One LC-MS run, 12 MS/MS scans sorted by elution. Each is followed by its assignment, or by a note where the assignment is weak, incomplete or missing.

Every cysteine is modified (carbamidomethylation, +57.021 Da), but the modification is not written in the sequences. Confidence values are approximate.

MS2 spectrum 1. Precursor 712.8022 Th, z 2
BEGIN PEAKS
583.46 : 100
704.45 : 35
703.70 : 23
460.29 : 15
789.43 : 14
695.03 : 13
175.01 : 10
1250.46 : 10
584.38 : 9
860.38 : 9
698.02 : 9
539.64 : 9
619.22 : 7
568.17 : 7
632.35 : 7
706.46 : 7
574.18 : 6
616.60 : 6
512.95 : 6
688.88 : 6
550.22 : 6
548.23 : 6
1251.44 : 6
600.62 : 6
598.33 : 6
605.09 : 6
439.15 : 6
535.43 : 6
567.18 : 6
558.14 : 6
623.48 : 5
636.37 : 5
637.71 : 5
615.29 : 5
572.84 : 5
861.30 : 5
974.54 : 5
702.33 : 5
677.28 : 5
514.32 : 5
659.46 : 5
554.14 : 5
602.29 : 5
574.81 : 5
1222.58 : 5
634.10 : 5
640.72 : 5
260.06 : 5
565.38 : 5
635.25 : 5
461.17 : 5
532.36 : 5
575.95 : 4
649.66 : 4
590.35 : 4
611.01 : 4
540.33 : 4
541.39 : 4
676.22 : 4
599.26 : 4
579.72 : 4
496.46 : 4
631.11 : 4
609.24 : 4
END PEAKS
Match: SGN(+0.98)SSNASSGDRER (confident)
Peak identities: 583.46 -> y11 2+, 703.70 -> precursor-H2O 2+, 460.29 -> y3, 789.43 -> y7-NH3, 175.01 -> y1, 1250.46 -> b13, 860.38 -> y8-NH3, 539.64 -> y10 2+, 619.22 -> b7, 632.35 -> y5, 548.23 -> b6, 1251.44 -> b13 isotope, 615.29 -> y5-NH3, 861.30 -> y8-NH3 isotope, 974.54 -> y9-NH3, 702.33 -> y6-NH3, 602.29 -> b7-NH3, 260.06 -> b3, 461.17 -> y3 isotope

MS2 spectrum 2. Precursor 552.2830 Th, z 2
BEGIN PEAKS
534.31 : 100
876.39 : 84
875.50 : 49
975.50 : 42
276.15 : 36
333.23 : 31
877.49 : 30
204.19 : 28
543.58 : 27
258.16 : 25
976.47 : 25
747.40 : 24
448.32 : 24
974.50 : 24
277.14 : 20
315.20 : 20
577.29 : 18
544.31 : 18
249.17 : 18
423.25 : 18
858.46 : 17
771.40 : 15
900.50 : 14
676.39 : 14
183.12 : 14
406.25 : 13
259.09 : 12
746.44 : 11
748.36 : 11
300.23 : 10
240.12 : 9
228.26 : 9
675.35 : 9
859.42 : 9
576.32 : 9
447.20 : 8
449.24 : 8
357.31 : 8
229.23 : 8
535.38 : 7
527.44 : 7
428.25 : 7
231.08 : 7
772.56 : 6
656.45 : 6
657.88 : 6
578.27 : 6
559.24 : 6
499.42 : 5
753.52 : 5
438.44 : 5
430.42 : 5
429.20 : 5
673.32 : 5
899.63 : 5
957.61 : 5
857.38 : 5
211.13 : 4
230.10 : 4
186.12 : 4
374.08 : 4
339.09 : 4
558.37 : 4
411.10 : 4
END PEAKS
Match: KVEAVEN(+0.98)EGK (confident)
Peak identities: 876.39 -> y8, 975.50 -> y9, 333.23 -> y3, 877.49 -> y8 isotope, 204.19 -> y2, 543.58 -> precursor-H2O 2+, 976.47 -> y9 isotope, 747.40 -> y7, 448.32 -> y4, 315.20 -> y3-H2O, 577.29 -> y5, 858.46 -> y8-H2O, 771.40 -> b7, 900.50 -> b8, 676.39 -> y6, 748.36 -> y7 isotope, 228.26 -> b2, 449.24 -> y4 isotope, 357.31 -> b3, 527.44 -> b5, 428.25 -> b4, 772.56 -> b7 isotope, 656.45 -> b6, 578.27 -> y5 isotope, 559.24 -> y5-H2O, 499.42 -> a5, 753.52 -> b7-H2O, 211.13 -> b2-NH3, 186.12 -> y2-H2O

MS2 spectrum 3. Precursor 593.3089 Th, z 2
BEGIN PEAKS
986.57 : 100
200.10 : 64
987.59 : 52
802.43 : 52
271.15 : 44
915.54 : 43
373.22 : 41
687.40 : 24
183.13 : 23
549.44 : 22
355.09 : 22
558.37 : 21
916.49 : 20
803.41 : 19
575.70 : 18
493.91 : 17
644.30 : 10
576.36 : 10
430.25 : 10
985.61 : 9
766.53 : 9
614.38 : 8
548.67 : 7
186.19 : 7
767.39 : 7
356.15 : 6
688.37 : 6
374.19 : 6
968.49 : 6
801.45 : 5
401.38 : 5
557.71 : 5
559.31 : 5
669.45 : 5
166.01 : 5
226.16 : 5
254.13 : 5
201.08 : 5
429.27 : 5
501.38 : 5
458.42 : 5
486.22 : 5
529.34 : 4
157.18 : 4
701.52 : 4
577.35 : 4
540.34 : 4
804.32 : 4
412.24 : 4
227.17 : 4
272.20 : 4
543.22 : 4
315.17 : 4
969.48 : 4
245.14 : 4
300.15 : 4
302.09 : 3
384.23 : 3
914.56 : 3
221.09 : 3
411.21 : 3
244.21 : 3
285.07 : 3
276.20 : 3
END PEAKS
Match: AQALN(+0.98)EGKPEK (confident)
Peak identities: 986.57 -> y9, 200.10 -> b2, 987.59 -> y9 isotope, 802.43 -> y7, 271.15 -> b3, 915.54 -> y8, 373.22 -> y3, 687.40 -> y6, 183.13 -> b2-NH3, 558.37 -> y5, 916.49 -> y8 isotope, 803.41 -> y7 isotope, 493.91 -> y9 2+, 688.37 -> y6 isotope, 374.19 -> y3 isotope, 968.49 -> y9-H2O, 559.31 -> y5 isotope, 669.45 -> y6-H2O, 254.13 -> b3-NH3, 501.38 -> y4, 458.42 -> y8 2+, 540.34 -> y5-H2O, 384.23 -> b4, 276.20 -> y2

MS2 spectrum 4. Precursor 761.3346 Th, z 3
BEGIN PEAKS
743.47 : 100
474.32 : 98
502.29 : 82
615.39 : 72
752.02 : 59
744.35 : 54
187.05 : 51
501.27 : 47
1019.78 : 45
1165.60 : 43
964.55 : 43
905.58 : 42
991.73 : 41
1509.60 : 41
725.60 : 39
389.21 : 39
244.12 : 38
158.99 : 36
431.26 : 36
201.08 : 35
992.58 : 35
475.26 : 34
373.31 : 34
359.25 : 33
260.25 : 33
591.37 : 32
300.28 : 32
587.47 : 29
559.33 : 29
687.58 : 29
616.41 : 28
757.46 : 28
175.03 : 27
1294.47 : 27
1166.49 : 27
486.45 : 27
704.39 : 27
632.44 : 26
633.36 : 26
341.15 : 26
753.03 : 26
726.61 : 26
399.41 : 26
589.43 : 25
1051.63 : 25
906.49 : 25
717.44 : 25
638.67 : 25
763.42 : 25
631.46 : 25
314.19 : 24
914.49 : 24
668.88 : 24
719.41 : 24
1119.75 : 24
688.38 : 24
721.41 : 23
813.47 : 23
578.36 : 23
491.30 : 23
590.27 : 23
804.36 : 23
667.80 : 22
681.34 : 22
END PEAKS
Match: DAISESDRNN(+0.98)QSPYDDPVMK (tentative); DAISESDRN(+0.98)NQSPYDDPVMK (doubtful); DAISESDRNNQ(+0.98)SPYDDPVMK (doubtful)
Peak identities for the first candidate: 474.32 -> y4, 187.05 -> b2, 964.55 -> y8, 991.73 -> y17 2+, 158.99 -> a2, 475.26 -> y4 isotope, 260.25 -> y2-H2O, 300.28 -> b3, 1294.47 -> y11, 704.39 -> y6, 589.43 -> y5, 1051.63 -> y9

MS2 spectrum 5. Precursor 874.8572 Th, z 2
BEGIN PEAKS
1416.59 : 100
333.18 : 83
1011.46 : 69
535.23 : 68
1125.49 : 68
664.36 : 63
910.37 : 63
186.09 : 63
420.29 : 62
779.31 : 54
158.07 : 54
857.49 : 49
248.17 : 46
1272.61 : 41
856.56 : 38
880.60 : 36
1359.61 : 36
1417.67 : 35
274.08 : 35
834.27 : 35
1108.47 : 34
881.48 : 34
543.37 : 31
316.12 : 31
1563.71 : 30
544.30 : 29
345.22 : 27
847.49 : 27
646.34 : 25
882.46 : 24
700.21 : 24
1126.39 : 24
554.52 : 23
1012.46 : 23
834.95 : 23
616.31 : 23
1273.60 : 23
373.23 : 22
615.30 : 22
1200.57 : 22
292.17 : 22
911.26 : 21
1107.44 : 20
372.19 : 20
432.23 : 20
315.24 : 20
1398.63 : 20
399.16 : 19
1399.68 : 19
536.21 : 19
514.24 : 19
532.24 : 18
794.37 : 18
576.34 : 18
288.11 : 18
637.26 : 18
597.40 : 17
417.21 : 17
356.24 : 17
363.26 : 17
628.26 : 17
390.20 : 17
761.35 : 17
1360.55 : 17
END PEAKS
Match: NAFGSFNTMDEN(+0.98)GDTK (confident)
Peak identities: 1416.59 -> y13, 333.18 -> b3, 1011.46 -> y9, 535.23 -> y5, 1125.49 -> y10, 664.36 -> y6, 910.37 -> y8, 186.09 -> b2, 420.29 -> y4, 779.31 -> y7, 158.07 -> a2, 248.17 -> y2, 1272.61 -> y11, 1359.61 -> y12, 1417.67 -> y13 isotope, 1108.47 -> y10-NH3, 316.12 -> b3-NH3, 1563.71 -> y14, 345.22 -> y3-H2O, 646.34 -> y6-H2O, 1126.39 -> y10 isotope, 1012.46 -> y9 isotope, 1273.60 -> y11 isotope, 373.23 -> b4-NH3, 911.26 -> y8 isotope, 1107.44 -> y10-H2O, 372.19 -> b4-H2O, 315.24 -> b3-H2O, 1398.63 -> y13-H2O, 1399.68 -> y13-H2O isotope, 536.21 -> y5 isotope, 363.26 -> y3, 390.20 -> b4, 761.35 -> y7-H2O, 1360.55 -> y12 isotope

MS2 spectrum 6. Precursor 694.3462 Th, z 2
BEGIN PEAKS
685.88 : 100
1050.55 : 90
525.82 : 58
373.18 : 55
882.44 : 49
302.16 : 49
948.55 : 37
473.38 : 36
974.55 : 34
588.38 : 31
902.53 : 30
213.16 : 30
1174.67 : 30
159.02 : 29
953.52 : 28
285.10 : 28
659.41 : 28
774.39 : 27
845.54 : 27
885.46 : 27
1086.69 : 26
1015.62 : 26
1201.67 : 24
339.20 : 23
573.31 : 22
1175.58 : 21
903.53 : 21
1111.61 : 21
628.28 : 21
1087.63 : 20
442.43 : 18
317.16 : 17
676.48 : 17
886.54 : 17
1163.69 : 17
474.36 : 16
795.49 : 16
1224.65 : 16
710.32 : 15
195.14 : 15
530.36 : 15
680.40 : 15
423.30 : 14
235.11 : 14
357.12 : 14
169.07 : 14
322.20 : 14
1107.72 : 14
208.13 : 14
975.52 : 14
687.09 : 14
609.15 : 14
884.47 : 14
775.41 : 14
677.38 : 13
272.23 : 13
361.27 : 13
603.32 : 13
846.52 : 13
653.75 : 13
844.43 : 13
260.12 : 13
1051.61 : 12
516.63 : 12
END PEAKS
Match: WDALQDAN(+0.98)GVAVK (confident)
Peak identities: 373.18 -> b3, 302.16 -> b2, 473.38 -> y5, 588.38 -> y6, 902.53 -> y9, 659.41 -> y7, 774.39 -> y8, 885.46 -> y9-NH3, 1086.69 -> y11, 1015.62 -> y10, 1201.67 -> y12, 903.53 -> y9 isotope, 1087.63 -> y11 isotope, 317.16 -> y3, 886.54 -> y9-NH3 isotope, 1224.65 -> b12-NH3, 884.47 -> y9-H2O, 775.41 -> y8 isotope

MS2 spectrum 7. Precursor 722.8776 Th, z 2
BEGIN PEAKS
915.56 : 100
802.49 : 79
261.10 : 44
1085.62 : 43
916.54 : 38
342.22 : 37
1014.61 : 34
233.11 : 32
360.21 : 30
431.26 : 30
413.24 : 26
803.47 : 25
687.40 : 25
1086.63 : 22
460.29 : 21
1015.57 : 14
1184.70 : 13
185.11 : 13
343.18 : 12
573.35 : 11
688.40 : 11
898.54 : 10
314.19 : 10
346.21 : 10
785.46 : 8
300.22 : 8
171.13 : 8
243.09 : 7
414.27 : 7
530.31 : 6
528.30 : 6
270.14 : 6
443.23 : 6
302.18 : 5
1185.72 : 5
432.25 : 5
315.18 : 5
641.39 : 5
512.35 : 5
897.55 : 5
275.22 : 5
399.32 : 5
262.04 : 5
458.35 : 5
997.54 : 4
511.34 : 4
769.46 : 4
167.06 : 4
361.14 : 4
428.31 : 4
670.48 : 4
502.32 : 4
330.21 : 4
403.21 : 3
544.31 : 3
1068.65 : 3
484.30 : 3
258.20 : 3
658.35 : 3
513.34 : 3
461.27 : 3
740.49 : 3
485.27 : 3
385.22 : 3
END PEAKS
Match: EMVAVLN(+0.98)NINAQK (leaning); EMVAVLNN(+0.98)INAQK (doubtful)
Peak identities for the first candidate: 915.56 -> y8, 802.49 -> y7, 261.10 -> b2, 1085.62 -> y10, 916.54 -> y8 isotope, 342.22 -> b3-H2O, 1014.61 -> y9, 233.11 -> a2, 360.21 -> b3, 431.26 -> b4, 413.24 -> b4-H2O, 803.47 -> y7 isotope, 687.40 -> y6, 1086.63 -> y10 isotope, 460.29 -> y4, 1015.57 -> y9 isotope, 1184.70 -> y11, 573.35 -> y5, 688.40 -> y6 isotope, 898.54 -> y8-NH3, 346.21 -> y3, 785.46 -> y7-NH3, 243.09 -> b2-H2O, 414.27 -> b4-H2O isotope, 530.31 -> b5, 443.23 -> y4-NH3, 1185.72 -> y11 isotope, 432.25 -> b4 isotope, 512.35 -> b5-H2O, 897.55 -> y8-H2O, 275.22 -> y2, 458.35 -> y8 2+, 997.54 -> y9-NH3, 361.14 -> b3 isotope, 670.48 -> y6-NH3, 502.32 -> a5, 403.21 -> a4, 1068.65 -> y10-NH3, 258.20 -> y2-NH3, 658.35 -> y12 2+, 461.27 -> y4 isotope, 740.49 -> b7-H2O

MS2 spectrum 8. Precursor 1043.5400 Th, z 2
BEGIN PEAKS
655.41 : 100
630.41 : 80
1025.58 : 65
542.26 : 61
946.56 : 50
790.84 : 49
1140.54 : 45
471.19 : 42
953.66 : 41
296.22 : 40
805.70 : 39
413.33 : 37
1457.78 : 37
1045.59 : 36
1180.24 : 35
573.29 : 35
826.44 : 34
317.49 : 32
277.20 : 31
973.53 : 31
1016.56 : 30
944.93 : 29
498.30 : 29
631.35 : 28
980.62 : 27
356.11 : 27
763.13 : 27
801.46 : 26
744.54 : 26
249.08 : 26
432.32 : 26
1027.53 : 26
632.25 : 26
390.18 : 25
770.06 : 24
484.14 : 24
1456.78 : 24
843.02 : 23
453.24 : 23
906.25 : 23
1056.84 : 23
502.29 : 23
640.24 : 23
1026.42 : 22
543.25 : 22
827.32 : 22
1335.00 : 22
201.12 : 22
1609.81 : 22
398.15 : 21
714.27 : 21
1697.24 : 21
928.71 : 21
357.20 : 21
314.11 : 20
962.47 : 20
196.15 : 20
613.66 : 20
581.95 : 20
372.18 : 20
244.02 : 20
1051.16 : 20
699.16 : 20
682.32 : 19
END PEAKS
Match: YLLSPEKDPDALNPTN(+0.98)LGK (fairly confident)
Peak identities: 630.41 -> y6, 1025.58 -> b9-H2O, 946.56 -> b8, 1140.54 -> y11, 805.70 -> y15 2+, 277.20 -> b2, 631.35 -> y6 isotope, 744.54 -> y7, 249.08 -> a2, 432.32 -> y4, 390.18 -> b3, 1456.78 -> b13, 1026.42 -> b9-H2O isotope, 1609.81 -> y15, 928.71 -> y9, 372.18 -> b3-H2O

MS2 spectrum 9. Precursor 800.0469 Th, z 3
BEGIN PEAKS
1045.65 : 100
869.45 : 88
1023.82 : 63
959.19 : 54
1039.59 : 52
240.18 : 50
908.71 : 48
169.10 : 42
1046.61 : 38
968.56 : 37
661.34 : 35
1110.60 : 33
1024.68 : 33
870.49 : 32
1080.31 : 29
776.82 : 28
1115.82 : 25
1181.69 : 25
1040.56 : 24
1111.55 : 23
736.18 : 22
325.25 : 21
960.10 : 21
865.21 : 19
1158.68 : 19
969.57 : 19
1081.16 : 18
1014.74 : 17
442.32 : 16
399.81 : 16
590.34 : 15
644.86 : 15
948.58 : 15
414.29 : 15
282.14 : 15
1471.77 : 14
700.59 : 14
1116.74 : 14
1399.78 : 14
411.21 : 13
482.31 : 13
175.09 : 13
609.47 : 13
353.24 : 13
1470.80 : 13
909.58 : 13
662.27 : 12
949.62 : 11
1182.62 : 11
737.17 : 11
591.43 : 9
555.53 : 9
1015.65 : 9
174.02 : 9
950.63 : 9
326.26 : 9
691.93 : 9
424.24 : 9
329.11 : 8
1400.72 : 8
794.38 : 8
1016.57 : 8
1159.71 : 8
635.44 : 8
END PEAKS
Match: APAIETSEEAW(+31.99)AAAVAHANSVDR (fairly confident)
Peak identities: 869.45 -> y8, 1023.82 -> y19 2+, 959.19 -> y18 2+, 1039.59 -> y10, 240.18 -> b3, 908.71 -> y17 2+, 169.10 -> b2, 968.56 -> y9, 661.34 -> y6, 1110.60 -> y11, 870.49 -> y8 isotope, 1080.31 -> y20 2+, 1115.82 -> y21 2+, 1181.69 -> y12, 1040.56 -> y10 isotope, 1111.55 -> y11 isotope, 736.18 -> y14 2+, 325.25 -> a4, 865.21 -> y16 2+, 969.57 -> y9 isotope, 399.81 -> y7 2+, 590.34 -> y5, 644.86 -> b12 2+, 1471.77 -> y14 isotope, 700.59 -> y13 2+, 1399.78 -> y13, 482.31 -> b5, 175.09 -> y1, 609.47 -> b11 2+, 353.24 -> b4, 1470.80 -> y14, 662.27 -> y6 isotope, 1182.62 -> y12 isotope, 1400.72 -> y13 isotope, 794.38 -> precursor-H2O 3+

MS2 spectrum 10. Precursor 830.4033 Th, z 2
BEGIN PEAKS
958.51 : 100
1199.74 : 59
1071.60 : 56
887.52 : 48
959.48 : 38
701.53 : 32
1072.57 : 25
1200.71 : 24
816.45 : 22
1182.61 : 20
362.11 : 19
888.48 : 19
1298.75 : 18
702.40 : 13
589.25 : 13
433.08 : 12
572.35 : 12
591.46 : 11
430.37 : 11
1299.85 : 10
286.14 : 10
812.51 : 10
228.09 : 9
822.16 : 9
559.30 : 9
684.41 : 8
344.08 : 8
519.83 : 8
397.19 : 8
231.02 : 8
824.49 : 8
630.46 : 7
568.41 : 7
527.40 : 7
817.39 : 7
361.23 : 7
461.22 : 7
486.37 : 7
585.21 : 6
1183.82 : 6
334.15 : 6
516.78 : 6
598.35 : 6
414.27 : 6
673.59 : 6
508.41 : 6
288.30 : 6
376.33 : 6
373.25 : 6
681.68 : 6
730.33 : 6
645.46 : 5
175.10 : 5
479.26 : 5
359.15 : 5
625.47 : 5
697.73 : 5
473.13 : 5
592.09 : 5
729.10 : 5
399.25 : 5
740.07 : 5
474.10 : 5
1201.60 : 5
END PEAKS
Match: DN(+0.98)MVQIAADAAEAAIR (confident)
Peak identities: 958.51 -> y10, 1199.74 -> y12, 1071.60 -> y11, 887.52 -> y9, 701.53 -> y7, 1072.57 -> y11 isotope, 1200.71 -> y12 isotope, 816.45 -> y8, 1182.61 -> y12-NH3, 362.11 -> b3, 888.48 -> y9 isotope, 1298.75 -> y13, 702.40 -> b6, 589.25 -> b5, 572.35 -> b5-NH3, 591.46 -> y12-H2O 2+, 430.37 -> y4, 1299.85 -> y13 isotope, 559.30 -> y5, 684.41 -> y7-NH3 or b6-H2O, 344.08 -> b3-H2O, 231.02 -> b2, 630.46 -> y6, 817.39 -> y8 isotope, 461.22 -> b4, 334.15 -> a3, 288.30 -> y2, 175.10 -> y1, 359.15 -> y3

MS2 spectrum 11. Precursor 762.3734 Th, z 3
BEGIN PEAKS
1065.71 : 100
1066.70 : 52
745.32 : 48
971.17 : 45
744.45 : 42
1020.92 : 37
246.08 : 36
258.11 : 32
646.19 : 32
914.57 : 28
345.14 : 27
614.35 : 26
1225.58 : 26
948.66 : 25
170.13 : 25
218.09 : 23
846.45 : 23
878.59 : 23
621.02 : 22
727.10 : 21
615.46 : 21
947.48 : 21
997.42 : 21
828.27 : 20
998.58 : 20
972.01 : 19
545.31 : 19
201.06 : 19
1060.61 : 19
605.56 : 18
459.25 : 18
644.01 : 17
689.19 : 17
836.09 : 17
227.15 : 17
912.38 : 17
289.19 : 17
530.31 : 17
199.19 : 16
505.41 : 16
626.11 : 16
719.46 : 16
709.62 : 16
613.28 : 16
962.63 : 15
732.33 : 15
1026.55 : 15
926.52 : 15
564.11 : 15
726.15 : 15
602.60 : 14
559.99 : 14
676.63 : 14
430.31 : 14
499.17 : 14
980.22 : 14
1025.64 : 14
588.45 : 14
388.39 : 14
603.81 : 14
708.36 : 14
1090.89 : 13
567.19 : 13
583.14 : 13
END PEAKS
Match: unassigned

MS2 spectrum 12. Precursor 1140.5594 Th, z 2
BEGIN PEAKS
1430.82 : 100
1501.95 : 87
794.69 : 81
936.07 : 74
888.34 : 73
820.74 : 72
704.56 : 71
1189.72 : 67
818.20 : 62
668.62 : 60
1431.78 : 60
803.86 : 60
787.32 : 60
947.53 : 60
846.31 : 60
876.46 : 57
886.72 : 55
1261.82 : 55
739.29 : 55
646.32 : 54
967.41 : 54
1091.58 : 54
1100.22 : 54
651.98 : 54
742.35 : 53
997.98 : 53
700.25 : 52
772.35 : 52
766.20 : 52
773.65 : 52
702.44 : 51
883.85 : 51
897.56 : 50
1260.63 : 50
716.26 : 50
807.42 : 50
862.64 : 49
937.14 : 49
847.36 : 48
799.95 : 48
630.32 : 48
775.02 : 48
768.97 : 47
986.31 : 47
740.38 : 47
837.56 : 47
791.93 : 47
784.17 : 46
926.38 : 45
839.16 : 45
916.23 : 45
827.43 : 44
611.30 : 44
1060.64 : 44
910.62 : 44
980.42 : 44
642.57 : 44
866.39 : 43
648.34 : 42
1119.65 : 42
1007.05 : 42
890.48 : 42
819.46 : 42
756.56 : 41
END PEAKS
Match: NM(+15.99)VN(+0.98)ATMAGLAELTTVEEVAAK (tentative); N(+0.98)M(+15.99)VNATMAGLAELTTVEEVAAK (doubtful); N(+0.98)MVNATM(+15.99)AGLAELTTVEEVAAK (doubtful)
Peak identities for the first candidate: 1430.82 -> y14, 1501.95 -> y15, 1189.72 -> y11, 1431.78 -> y14 isotope, 947.53 -> y9, 846.31 -> y8, 646.32 -> y6, 1091.58 -> b11, 1260.63 -> y12, 1060.64 -> y10, 648.34 -> b6

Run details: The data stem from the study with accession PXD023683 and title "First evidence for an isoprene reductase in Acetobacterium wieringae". Conditions of this sample: organism: enrichment culture (Acetobacterium wieringae and Comamonas sp.); material: cells; medium: H2/bicarbonate minimal medium; treatment: isoprene; time: 10 days. Proteolysis was carried out with trypsin. Mass spectrometer: Orbitrap Fusion Lumos. Fragmentation method: HCD. Expect fragment mass errors of up to 0.5 m/z.